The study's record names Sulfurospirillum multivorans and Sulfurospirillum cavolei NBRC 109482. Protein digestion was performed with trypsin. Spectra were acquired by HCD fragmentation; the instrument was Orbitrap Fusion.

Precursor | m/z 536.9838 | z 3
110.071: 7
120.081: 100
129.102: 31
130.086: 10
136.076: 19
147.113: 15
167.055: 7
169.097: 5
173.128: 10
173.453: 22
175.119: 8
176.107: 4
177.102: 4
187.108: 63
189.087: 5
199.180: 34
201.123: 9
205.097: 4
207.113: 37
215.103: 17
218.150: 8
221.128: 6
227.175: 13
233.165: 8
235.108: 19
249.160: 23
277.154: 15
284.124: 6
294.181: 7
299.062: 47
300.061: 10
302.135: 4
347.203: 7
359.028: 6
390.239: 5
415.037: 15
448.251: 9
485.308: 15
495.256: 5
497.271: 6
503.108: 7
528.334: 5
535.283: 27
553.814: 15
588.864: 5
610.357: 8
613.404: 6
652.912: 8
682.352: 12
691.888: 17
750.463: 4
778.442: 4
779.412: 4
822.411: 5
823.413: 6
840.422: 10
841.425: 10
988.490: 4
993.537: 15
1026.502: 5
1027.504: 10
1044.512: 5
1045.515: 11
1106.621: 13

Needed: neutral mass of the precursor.
The value is 1607.930 Da, the product of (m/z − 1.00728) and 3.

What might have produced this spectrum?
LLYILSQLKNEFK
P(correct): 99%

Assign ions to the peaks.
{"147.11": "y1 +K", "294.18": "y2 +F", "778.44": "y6", "993.54": "y8 +SQ", "497.27": "y8++", "1106.62": "y9 +L", "553.81": "y9++", "610.36": "y10++ +I", "691.89": "y11++ +Y", "227.18": "b2 +LL", "390.24": "b3 +Y", "129.10": "y1-H2O", "130.09": "y1-NH3", "277.15": "y2-NH3", "485.31": "b4-H2O", "528.33": "b9-NH3++", "199.18": "a2", "120.08": "immonium F", "136.08": "immonium Y"}
Apparently also in the isolation window: DVSFIGFGTFSTATR (3+, m/z 535.94): y1 175.12, b2 215.10, b3 302.14, y3 347.20, y4 448.25, y5 535.28, y6 682.35, y8 840.42, y10 1044.51